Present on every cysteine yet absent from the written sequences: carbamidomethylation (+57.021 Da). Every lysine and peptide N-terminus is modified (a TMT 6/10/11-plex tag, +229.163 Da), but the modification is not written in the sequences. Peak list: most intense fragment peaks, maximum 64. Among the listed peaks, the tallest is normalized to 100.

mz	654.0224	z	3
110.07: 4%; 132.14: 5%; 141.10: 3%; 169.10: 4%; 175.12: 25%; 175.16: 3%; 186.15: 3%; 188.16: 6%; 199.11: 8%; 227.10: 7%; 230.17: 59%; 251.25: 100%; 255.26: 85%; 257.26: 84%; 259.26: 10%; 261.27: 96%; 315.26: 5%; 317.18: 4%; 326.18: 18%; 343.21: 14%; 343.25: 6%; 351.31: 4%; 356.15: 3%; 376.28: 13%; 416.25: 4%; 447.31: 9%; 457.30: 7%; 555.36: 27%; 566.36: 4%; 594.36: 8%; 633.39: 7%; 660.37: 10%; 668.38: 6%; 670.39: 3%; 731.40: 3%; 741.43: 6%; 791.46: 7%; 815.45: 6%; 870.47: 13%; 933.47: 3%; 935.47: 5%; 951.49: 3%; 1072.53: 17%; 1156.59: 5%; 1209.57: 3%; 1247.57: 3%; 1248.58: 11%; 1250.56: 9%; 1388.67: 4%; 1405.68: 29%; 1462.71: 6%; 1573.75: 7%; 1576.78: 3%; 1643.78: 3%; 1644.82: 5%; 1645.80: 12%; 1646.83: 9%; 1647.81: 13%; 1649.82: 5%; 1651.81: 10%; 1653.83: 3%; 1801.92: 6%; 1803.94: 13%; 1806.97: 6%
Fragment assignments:
| m/z | ion |
|---|---|
| 175.12 | y1 |
| 230.17 | intact tag |
| 326.18 | y3-NH3 |
| 343.21 | y3 |
| 416.25 | b1 |
| 555.36 | y5 |
| 670.39 | y6 |
| 741.43 | y7 |
| 870.47 | y8 |
| 1072.53 | y10 |
| 1388.67 | b8-NH3 |
Candidate: WKDSDEADLVPAR, probability 99%
Mods: only the fixed ones
Mass error: -0.7 ppm
Backbone bonds with an ion: 8 of 12
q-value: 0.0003
From protein: Chromobox protein 1 (MGAL_10B053858, A0A8B6FS49)
Position in protein: 86-98
Taxon: Mytilus galloprovincialis
Order not shown by the fragments: K2-D3, S4-D5, L9-V10, P11-A12

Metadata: The sample derives from Mytilus galloprovincialis. Sample conditions: run type: fraction series; material: gills; mixed conditions: control, solvent control (acetone) and TDCPP 10 µg/L at 7 and 28 days; extract: high pH reversed-phase peptide fraction; fraction: fraction 4. Protein digestion was performed with trypsin. The spectra were recorded on LTQ Orbitrap Elite.